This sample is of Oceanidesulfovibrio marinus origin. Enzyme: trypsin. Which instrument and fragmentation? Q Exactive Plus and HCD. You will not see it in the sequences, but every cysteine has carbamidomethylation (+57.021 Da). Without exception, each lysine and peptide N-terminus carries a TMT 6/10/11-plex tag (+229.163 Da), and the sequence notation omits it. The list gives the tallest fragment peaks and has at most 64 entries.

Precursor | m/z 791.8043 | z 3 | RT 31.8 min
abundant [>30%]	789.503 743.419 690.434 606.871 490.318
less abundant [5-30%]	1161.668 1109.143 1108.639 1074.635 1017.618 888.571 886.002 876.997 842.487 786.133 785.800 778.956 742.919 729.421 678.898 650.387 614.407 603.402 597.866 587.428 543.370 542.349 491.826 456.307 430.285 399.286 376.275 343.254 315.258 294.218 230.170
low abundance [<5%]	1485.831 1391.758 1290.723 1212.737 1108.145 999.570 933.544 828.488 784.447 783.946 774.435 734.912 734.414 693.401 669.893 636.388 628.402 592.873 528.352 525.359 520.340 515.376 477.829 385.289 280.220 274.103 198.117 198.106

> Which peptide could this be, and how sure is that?
KPINATESGEVVSLNK
Chance of being right: 99%

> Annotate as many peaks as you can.
| m/z | ion |
|---|---|
| 230.17 | tag ion |
| 274.10 | internal-ESG |
| 294.22 | b1^2 |
| 376.28 | y1 |
| 399.29 | b3^2 |
| 456.31 | b4^2 |
| 490.32 | y2 |
| 491.83 | b5^2 |
| 542.35 | b6^2 |
| 587.43 | b1 |
| 597.87 | b7-H2O^2 |
| 603.40 | y3 |
| 606.87 | b7^2 |
| 650.39 | b8^2 |
| 669.89 | b9-H2O^2 |
| 678.90 | b9^2 |
| 690.43 | y4 |
| 734.41 | b10-H2O^2 |
| 734.91 | b10-NH3^2 |
| 743.42 | b10^2 |
| 783.95 | b11-H2O^2 |
| 784.45 | b11-NH3^2 |
| 785.80 | parent-H2O^3 |
| 786.13 | parent-NH3^3 |
| 789.50 | y5 |
| 842.49 | b12^2 |
| 877.00 | b13-H2O^2 |
| 886.00 | b13^2 |
| 888.57 | y6 |
| 933.54 | b14-H2O^2 |
| 999.57 | b15^2 |
| 1017.62 | y7 |
| 1074.64 | y8 |
| 1161.67 | y9 |
| 1212.74 | b7 |
| 1391.76 | y11 |
| 1485.83 | b10 |

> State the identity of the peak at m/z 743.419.
Peak at m/z 743.419, assigned b10^2: the first 10 residues (KPINATESGE), charge 2+.